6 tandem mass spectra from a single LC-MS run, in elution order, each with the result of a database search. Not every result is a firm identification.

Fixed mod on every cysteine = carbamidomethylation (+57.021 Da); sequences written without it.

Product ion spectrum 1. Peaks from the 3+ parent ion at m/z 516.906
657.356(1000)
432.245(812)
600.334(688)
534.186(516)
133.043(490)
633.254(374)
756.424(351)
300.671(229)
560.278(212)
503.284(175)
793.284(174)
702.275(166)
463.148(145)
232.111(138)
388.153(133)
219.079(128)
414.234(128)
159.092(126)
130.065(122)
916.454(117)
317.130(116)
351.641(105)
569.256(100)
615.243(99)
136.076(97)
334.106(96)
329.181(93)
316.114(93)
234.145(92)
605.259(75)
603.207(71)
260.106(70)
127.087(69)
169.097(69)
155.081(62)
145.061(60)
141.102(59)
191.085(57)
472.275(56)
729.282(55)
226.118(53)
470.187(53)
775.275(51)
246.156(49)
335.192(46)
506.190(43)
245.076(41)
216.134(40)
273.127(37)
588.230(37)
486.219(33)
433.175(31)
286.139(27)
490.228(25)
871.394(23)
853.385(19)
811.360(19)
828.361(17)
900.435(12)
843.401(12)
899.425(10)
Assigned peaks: y2 234.145 | y3 335.192 | y4 432.245 | y5 503.284 | y6 600.334 | y6 2+ 300.671 | y7 657.356 | y7 2+ 329.181 | y8 756.424 | y9 916.454 | b2 219.079 | b3 334.106 | b4 463.148 | b5 534.186 | b6 633.254 | b7 793.284 | y2-H2O 216.134 | y4-H2O 414.234 | y9-NH3 899.425 | b2-CH4SO 155.081 | b5-CH4SO 470.187 | b6-CH4SO 569.256 | b6-H2O 615.243 | b7-CH4SO 729.282 | b7-H2O 775.275 | a2 191.085 | a5 506.190 | a6 605.259 | int. PA-CO 141.102 | int. PA 169.097 | int. GPA 226.118 | int. VC-CO 232.111 | int. DE 245.076 | int. VC 260.106 | int. PTS 286.139 | int. ADE 316.114 | int. CVG 317.130 | Imm-C(cam) 133.043
What it could be:
1. M[Oxidation]ADEAVCVGPAPTSK: 0.99

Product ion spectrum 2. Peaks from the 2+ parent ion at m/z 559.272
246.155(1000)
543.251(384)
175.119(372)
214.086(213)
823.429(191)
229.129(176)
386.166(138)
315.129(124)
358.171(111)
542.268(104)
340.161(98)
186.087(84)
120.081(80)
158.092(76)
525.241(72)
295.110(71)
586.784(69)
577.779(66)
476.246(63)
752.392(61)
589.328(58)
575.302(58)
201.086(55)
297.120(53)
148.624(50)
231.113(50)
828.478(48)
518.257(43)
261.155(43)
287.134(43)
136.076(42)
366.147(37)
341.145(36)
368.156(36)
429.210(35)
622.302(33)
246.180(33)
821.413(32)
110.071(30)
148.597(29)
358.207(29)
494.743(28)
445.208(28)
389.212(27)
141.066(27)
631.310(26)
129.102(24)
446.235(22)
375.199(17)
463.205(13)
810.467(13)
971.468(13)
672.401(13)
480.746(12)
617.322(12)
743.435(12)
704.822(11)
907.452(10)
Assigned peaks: y3 261.155 | y4 389.212 | y5 476.246 | y6 589.328 | y7 752.392 | y8 823.429 | b2 295.110 | b3 366.147 | y1-H2O 129.102 | b2-CH4SO 231.113 | Imm-F 120.081 | Imm-Y 136.076
What it could be:
1. FM[Oxidation]AYLSQGGK: 0.90

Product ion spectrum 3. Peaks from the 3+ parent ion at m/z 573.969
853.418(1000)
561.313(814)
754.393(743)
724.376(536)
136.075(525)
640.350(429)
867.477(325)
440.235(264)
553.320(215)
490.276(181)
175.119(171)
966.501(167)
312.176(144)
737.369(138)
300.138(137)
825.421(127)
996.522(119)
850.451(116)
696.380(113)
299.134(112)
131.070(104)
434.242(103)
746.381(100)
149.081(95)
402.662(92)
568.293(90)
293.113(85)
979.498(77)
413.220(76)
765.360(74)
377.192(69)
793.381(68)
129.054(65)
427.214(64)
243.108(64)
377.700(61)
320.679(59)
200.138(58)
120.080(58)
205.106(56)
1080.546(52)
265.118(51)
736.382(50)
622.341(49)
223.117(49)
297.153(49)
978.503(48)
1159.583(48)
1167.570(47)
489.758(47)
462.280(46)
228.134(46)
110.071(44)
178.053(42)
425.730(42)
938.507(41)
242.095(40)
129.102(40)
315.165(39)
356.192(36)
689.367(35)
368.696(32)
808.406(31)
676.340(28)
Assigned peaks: y1 175.119 | y2 312.176 | y3 440.235 | y4 553.320 | y5 640.350 | y5 2+ 320.679 | y6 754.393 | y6 2+ 377.700 | y7 867.477 | y7 2+ 434.242 | y8 996.522 | y9 1159.583 | b3 377.192 | b4 490.276 | b5 561.313 | b6 724.376 | b7 853.418 | b7 2+ 427.214 | b8 966.501 | b9 1080.546 | b10 1167.570 | y5-H2O 622.341 | y6-H2O 736.382 | y6-NH3 737.369 | y6-H2O 2+ 368.696 | y7-NH3 850.451 | y7-NH3 2+ 425.730 | y8-H2O 978.503 | y8-NH3 979.498 | y8-H2O 2+ 489.758 | a4 462.280 | a6 696.380 | a7 825.421 | a8 938.507 | parent-NH3 3+ 568.293 | int. LN-CO 200.138 | int. LN 228.134 | int. YE-CO 265.118 | int. YE 293.113 | int. LNS-H2O 297.153 | int. LNS 315.165 | Imm-H 110.071 | Imm-Y 136.075
What it could be:
1. RGYIAYELNSLQHR: 0.99

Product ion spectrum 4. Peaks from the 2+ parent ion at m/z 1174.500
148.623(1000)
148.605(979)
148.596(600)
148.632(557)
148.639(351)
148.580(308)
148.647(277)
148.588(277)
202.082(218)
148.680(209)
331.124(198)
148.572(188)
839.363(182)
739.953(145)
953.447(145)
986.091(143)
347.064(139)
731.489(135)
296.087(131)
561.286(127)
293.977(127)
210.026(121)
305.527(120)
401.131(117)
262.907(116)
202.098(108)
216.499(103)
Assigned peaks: y5 561.286 | y7 839.363 | b2 202.082 | b3 331.124 | b4-NH3 401.131
What it could be:
1. NSESTLFDSVEGDGAMM[Oxidation]EEGVK: 0.40
2. NSESTLFDSVEGDGAM[Oxidation]MEEGVK: 0.20

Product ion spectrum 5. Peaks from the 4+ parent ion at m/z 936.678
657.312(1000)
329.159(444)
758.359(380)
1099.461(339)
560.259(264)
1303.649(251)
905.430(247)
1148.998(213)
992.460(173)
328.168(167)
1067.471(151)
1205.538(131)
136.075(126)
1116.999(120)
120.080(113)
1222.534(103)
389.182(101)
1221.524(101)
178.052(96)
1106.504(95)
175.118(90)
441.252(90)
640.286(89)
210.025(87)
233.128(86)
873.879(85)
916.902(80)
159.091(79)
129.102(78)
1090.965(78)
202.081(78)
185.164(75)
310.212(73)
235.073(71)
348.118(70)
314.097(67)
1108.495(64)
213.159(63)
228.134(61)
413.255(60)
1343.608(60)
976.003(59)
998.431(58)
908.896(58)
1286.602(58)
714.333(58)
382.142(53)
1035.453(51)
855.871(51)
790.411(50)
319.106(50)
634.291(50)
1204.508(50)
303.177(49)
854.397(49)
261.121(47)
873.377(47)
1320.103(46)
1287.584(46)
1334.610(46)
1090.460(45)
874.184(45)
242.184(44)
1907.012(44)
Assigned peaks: y1 175.118 | y2 303.177 | y4 560.259 | y5 657.312 | y5 2+ 329.159 | y6 758.359 | y7 905.430 | y8 992.460 | y9 1106.504 | y10 1221.524 | y11 1334.610 | b2 235.073 | b3 382.142 | b18 2+ 998.431 | b20 2+ 1099.461 | b21 2+ 1148.998 | b22 2+ 1205.538 | y5-NH3 640.286 | y10-NH3 1204.508 | b20-H2O 2+ 1090.460 | int. VL-CO 185.164 | int. SN 202.081 | int. VL 213.159 | int. NL 228.134 | Imm-F 120.080 | Imm-Y 136.075 | b20-H2O 2+ M+1 1090.965 | y10 M+1 1222.534
What it could be:
1. M[Oxidation]SFSSNLNHYGM[Oxidation]THVASVSDVLLDNSFTPPCQR: 0.90

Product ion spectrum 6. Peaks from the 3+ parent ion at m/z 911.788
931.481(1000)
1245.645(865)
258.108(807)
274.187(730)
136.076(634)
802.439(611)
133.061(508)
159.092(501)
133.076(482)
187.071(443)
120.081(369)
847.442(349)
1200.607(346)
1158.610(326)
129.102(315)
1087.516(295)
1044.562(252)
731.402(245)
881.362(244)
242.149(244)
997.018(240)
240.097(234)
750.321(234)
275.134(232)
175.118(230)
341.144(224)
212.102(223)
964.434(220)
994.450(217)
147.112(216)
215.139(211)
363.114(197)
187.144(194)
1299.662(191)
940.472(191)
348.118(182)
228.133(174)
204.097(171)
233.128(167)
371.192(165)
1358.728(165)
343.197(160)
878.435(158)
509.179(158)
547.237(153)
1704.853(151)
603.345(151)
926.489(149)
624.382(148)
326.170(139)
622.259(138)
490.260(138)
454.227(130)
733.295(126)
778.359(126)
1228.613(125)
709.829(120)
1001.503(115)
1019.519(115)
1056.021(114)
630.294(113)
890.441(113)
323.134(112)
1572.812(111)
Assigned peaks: y1 147.112 | y6 624.382 | y10 1087.516 | y11 1200.607 | y12 1299.662 | y15 1572.812 | b2 187.071 | b3 258.108 | b4 371.192 | b7 733.295 | y1-H2O 129.102 | b3-H2O 240.097 | a4 343.197
What it could be:
1. GEAICMAIALMTTAVISTCDHGIVAK: 0.90

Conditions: Sampled organism(s): Homo sapiens. Biotin labelling overnight in living cells, lysis, streptavidin bead pull-down, on-bead trypsin digestion, C18 cleanup; nanoLC on 50 cm PepMap C18 over 95 min, Orbitrap Fusion Lumos, data-dependent HCD. Experimental condition: material: cells; extract: streptavidin pull-down of biotinylated proteins. The enzyme used for digestion was trypsin. Instrument = Orbitrap Fusion Lumos; fragmentation = HCD.